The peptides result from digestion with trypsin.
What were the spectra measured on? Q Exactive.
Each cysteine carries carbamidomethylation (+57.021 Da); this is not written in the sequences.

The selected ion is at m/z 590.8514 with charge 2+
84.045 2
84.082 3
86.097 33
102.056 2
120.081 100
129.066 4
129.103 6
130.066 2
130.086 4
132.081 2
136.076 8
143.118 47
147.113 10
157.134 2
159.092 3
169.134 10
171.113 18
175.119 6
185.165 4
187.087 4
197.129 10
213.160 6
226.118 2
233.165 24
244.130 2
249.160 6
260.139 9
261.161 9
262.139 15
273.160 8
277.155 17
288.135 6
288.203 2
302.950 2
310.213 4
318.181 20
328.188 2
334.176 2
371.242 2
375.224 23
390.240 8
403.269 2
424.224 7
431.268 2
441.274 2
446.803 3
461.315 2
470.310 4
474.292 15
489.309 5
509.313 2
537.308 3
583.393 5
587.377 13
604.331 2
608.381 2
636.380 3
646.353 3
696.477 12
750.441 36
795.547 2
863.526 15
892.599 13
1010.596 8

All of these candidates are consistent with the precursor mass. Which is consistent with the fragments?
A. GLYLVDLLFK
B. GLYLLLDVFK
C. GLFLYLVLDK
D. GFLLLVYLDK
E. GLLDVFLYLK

Option: C; peptide: GLFLYLVLDK.

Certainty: very high
Fragment annotation: 120.08 imm(F), 143.12 a2, 750.44 y6, 86.10 imm(L/I), 233.17 LF-CO internal, 375.22 y3, 318.18 b3, 171.11 b2, 277.16 LY internal, 863.53 y7, 262.14 y2, 474.29 y4, 587.38 y5, 147.11 y1, 261.16 LF internal, 136.08 imm(Y), 390.24 LYL internal, 1010.60 y8, 424.22 FLY internal, 129.10 y1-H2O, 213.16 LV internal, 249.16 LY-CO internal, 489.31 LYLV internal, 185.17 LV-CO internal, 130.09 y1-NH3, 537.31 LFLY internal, 84.08 imm(K-NH3), 328.19 VLD internal, 244.13 y2-H2O, 403.27 a4, 431.27 b4, 441.27 LVLD internal